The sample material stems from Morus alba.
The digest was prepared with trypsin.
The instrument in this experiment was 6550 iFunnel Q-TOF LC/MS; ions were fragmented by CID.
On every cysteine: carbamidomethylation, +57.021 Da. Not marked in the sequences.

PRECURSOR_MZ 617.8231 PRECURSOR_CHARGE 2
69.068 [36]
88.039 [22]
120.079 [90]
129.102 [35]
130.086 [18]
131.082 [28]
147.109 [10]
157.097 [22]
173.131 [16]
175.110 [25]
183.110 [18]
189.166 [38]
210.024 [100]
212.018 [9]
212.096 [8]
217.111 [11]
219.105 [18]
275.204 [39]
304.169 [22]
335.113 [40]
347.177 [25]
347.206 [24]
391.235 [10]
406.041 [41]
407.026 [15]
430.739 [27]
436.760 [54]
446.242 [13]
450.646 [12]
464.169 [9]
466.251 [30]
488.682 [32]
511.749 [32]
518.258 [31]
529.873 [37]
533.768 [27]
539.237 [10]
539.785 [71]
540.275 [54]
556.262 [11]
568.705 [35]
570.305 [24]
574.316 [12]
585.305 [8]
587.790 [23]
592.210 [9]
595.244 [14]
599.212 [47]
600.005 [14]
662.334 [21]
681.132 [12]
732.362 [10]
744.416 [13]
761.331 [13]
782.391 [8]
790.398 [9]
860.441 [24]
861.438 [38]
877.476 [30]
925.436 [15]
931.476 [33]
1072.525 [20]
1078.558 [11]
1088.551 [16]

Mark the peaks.
275.204 y2 +KK, 860.441 y8, 931.476 y9 +A, 466.251 y9++, 1078.558 y10 +F, 539.785 y10++, 157.097 b2 +GV, 304.169 b3 +F, 446.242 b5 +AA, 1088.551 b11, 130.086 y1-NH3, 129.102 a2, 88.039 imm D, 120.079 imm F

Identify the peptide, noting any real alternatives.
GVFAAGDVQDKK
Confidence: 98%
Also possible: none

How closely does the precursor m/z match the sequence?
We calculate m/z 617.8250, so the error is -3.0 ppm.

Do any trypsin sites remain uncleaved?
1, after K11.